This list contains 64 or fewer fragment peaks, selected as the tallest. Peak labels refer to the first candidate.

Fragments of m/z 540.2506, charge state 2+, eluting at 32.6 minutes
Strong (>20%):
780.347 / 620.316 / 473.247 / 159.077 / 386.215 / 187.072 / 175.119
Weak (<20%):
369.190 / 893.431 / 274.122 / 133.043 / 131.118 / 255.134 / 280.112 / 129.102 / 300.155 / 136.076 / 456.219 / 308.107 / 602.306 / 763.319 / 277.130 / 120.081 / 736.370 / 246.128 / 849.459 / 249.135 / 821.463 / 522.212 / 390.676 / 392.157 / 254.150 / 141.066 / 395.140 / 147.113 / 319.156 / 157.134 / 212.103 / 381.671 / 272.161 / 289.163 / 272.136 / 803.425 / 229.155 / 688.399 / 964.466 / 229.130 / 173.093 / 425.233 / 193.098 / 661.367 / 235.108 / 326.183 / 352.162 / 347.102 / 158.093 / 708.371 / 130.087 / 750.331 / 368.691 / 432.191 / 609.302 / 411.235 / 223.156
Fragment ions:
120.08  F immonium
133.04  C(cam) immonium
158.09  y1-NH3+
159.08  a2+
175.12  y1+
187.07  b2+
212.10  internal-PN
235.11  internal-FS
246.13  internal-LC[+57.0215]-CO
272.14  y2-NH3+
272.16  a3+
274.12  internal-LC[+57.0215]
280.11  internal-C[+57.0215]F-CO
289.16  y2+
300.16  b3+
308.11  internal-C[+57.0215]F
369.19  y3-NH3+
381.67  y6-H2O++
386.22  y3+
390.68  y6++
395.14  internal-C[+57.0215]FS
456.22  y4-NH3+
473.25  y4+
602.31  y5-H2O+
620.32  y5+
763.32  y6-NH3+
780.35  y6+
893.43  y7+
964.47  y8+
Call: N[+0.9840]ALC[+57.0215]FSPNR
Conf.: very high
Formula: C45H70N14O15S | Error: +0.1 ppm | Explained intensity: 77% | From protein: Small ribosomal subunit protein RACK1 (RACK1, P63244) | Position in protein: 237-245 | Taxon: Homo sapiens

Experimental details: Source species: Homo sapiens. Conditions of this sample: clinical group: histologically normal; time: adult; material: monocytes; extract: basic reversed-phase peptide fractionation; method: basic reversed-phase fractionation, LTQ Orbitrap Elite; fraction: 02. Fragmentation used: HCD.